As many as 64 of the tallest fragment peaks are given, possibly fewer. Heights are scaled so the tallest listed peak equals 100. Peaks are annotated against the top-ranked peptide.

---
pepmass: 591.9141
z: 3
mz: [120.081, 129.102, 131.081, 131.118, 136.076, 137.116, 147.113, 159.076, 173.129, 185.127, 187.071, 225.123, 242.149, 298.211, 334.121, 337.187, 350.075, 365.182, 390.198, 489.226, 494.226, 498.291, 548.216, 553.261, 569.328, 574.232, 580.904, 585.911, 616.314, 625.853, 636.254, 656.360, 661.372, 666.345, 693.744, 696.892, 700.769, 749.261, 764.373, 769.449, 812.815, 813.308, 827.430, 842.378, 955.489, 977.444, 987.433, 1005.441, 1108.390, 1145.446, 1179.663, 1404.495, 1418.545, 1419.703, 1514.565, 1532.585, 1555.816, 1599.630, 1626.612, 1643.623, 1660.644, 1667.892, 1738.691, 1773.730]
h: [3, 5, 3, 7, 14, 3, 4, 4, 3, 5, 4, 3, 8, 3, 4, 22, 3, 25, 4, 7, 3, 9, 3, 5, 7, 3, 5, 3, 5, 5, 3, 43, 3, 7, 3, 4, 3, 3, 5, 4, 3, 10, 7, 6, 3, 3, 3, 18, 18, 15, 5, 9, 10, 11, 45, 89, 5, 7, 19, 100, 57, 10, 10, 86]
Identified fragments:
1643.623 → y14-NH3
1532.585 → y13
1773.730 → precursor
1660.644 → y14
1514.565 → y13-H2O
1108.390 → b9
1145.446 → y9
136.076 → imm(Y)
1418.545 → y12
242.149 → b2
666.345 → y6
553.261 → y5
129.102 → y1-H2O
390.198 → y4
187.071 → internal GE
159.076 → internal TG
147.113 → y1
225.123 → b2-NH3
700.769 → y12-H2O++
585.911 → precursor-H2O+++
131.081 → internal TG-CO
Possible identities:
- IQNTGDYYDLYGGEK + a calcium ion in place of two protons (+37.947 Da) (site open) [90%]
From protein: Tyrosine-protein phosphatase non-receptor type 11 (PTPN11, Q06124)
Species: Homo sapiens
Observed mass: 1772.720 Da

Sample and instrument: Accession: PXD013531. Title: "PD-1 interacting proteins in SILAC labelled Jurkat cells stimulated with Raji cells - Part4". Sample from Homo sapiens. Conditions of this sample: strain: Jurkat T cells with heavy-labelled Raji B cells; material: PD-1-OST affinity-purified complexes from cell lysate; extract: Strep-Tactin affinity purification. Enzymatic digestion was performed using trypsin. Instrument: Orbitrap Fusion Lumos. Note that fragments of known charge are reported as if singly charged.